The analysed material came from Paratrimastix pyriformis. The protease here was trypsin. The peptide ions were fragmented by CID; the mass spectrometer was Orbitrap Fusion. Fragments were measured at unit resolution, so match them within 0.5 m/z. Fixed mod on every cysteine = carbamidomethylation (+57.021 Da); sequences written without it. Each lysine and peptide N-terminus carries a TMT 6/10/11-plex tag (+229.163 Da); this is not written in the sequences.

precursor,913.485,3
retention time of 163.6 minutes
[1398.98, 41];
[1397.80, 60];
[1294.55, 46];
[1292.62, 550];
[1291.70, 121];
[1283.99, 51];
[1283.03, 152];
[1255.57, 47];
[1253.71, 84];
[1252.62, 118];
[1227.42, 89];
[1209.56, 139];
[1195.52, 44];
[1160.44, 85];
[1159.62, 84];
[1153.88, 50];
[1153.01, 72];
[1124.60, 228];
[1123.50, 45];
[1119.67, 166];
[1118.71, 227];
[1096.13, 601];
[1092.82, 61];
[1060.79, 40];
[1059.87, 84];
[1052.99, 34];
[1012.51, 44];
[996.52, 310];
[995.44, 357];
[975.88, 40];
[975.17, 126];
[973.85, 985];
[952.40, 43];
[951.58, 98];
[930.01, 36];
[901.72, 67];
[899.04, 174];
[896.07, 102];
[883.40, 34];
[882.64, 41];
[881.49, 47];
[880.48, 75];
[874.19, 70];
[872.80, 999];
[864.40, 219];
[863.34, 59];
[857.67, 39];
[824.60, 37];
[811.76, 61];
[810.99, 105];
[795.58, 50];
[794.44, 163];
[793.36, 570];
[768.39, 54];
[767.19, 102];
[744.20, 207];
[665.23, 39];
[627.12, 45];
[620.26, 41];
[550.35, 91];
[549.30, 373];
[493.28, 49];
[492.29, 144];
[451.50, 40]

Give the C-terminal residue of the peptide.
Arginine, written R.

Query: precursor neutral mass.
By the relation M = (m/z − 1.00728) × 3, M is 2737.433 Da.

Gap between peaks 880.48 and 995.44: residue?
The match is aspartate (D): gap 114.96, residue mass 115.03.

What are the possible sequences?
#1 GFDAFLDQEVLRPLDATEAVFR (confident, 99%)

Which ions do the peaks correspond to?
y15^2: 872.80
b15^2: 973.85
y7: 793.36
b3: 549.30
b7: 995.44
y10: 1118.71
y13^2: 744.20
y10 iso1: 1119.67
y7 iso1: 794.44
b21^2: 1283.03
y4: 492.29
b20^2: 1209.56
b9: 1252.62
b12^2: 810.99
b5: 767.19
b3 iso1: 550.35
b19^2: 1159.62
b17^2 or y18^2: 1059.87
b9 iso1: 1253.71
b6: 880.48
y20^2: 1153.01
b5 iso1: 768.39
y4 iso1: 493.28
b6 iso1: 881.49
b8: 1123.50
b4: 620.26
y16^2: 930.01